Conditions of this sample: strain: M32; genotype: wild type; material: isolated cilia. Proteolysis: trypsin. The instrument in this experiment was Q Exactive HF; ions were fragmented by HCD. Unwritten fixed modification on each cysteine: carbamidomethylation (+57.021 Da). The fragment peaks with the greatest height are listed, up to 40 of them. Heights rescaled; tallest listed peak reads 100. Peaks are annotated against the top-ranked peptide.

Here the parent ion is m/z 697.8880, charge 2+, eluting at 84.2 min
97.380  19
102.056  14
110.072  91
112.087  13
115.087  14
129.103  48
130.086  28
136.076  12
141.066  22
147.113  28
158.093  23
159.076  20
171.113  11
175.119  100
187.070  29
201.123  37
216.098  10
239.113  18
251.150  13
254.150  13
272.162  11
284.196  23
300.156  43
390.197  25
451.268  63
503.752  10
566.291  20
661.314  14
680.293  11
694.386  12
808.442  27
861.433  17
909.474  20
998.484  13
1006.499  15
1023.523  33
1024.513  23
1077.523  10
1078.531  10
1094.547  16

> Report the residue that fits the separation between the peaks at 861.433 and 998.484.
They sit 137.051 apart, and that matches histidine (H) (residue mass 137.059).

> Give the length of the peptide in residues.
Number of residues: 14.

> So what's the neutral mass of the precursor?
Applying (m/z − 1.00728) × 2 yields 1393.761 Da.

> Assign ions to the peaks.
147.11 = y1 +K, 390.20 = y4 +GGE, 661.31 = y7 +AAE, 861.43 = y9 +TV, 998.48 = y10 +H, 171.11 = b2 +LG, 284.20 = b3 +L, 129.10 = y1-18, 130.09 = y1-17, 1094.55 = y11-17, 254.15 = int(TVA-18), 272.16 = int(TVA), 451.27 = int(LHTV), 102.06 = E immonium, 110.07 = H immonium

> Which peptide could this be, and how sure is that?
  LGLLHTVAAEGGEK (confidence 99%)

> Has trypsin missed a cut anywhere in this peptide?
It has none.